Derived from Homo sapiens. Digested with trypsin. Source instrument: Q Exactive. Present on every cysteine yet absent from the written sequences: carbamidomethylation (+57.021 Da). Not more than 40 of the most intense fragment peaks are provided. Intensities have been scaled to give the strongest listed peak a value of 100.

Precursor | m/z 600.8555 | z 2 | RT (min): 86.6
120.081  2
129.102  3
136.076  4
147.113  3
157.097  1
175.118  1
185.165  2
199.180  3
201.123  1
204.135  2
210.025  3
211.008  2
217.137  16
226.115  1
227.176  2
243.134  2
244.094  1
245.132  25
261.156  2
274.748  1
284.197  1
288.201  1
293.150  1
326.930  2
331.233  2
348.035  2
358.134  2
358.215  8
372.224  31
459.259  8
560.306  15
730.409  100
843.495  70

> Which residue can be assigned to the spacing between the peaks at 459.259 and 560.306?
Taking the difference yields 101.047, in agreement with threonine (T), residue mass 101.048.

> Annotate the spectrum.
ion	m/z
y1	147.113
y2	204.135
y4	372.224
y5	459.259
y6	560.306
y8	730.409
y9	843.495
b2	245.132
b3	358.215
y1-H2O	129.102
a2	217.137
internal LI-CO	199.180
internal LI	227.176
internal ILG	284.197

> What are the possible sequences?
MLILGITSPAGK, almost certain, 99%

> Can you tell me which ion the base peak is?
m/z 730.409 is assigned as y8, that is, the last 8 residues (GITSPAGK), charge 1+.

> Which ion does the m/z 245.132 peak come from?
m/z 245.132 is due to b2, that is, the first 2 residues (ML), charge 1+.